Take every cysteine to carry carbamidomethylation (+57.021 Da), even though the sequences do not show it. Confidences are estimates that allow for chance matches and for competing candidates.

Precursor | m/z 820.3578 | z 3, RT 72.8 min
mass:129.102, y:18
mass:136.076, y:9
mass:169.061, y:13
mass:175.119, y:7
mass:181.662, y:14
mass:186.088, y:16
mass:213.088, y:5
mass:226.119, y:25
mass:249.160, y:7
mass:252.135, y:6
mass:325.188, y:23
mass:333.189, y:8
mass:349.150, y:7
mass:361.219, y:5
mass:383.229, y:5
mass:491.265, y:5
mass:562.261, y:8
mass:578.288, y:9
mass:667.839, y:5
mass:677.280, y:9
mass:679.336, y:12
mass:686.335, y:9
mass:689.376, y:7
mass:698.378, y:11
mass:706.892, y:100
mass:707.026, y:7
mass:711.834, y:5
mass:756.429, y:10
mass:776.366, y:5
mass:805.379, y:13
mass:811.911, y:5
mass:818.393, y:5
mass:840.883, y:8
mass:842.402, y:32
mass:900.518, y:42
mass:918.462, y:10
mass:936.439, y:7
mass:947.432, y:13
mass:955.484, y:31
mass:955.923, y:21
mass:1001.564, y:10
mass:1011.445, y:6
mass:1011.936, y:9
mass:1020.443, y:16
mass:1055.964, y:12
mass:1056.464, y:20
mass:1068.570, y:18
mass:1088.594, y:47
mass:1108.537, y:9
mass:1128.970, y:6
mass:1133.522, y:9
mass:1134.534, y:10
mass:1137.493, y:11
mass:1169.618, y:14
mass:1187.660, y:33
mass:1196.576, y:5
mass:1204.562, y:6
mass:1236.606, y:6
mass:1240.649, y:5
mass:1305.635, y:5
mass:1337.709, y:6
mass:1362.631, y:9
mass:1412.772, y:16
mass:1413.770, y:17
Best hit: GQYAETEEEADQW(kyn)LKDNDSAR (prob. 0.90)
Chemical formula: C101H151N29O43
Intensity explained: 27%
Bonds covered: 15 of 20
From protein: Probable succinate dehydrogenase [iron-sulfur subunit] (Succinic dehydrogenase) (Rv0248c, O53670)
Location: 294-314
Neutral mass: 2458.052 Da
Residues the ladder does not order: G1-Q2, T6-E7, A10-D11, N17-D18, S19-A20
Annotation:
| m/z | ion |
|---|---|
| 136.076 | imm(Y) |
| 169.061 | b2-NH3+ |
| 175.119 | y1+ |
| 186.088 | b2+ |
| 333.189 | y3+ |
| 349.150 | b3+ |
| 562.261 | y5+ |
| 677.280 | y6+ |
| 711.834 | y12++ |
| 776.366 | y13++ |
| 805.379 | y7+ |
| 840.883 | y14++ |
| 918.462 | y8+ |
| 955.923 | y16++ |
| 1011.445 | y17-H2O++ |
| 1011.936 | y17-NH3++ |
| 1020.443 | y17++ |
| 1055.964 | y18++ |
| 1056.464 | y18++ M+1 |
| 1108.537 | y9+ |
| 1128.970 | y19-NH3++ |
| 1137.493 | y19++ |
| 1236.606 | y10+ |

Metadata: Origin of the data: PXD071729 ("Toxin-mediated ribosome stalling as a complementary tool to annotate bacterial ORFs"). The sample was taken from Mycobacterium tuberculosis H37Rv. Digestion protease: trypsin. The mass spectrometer was Orbitrap Eclipse.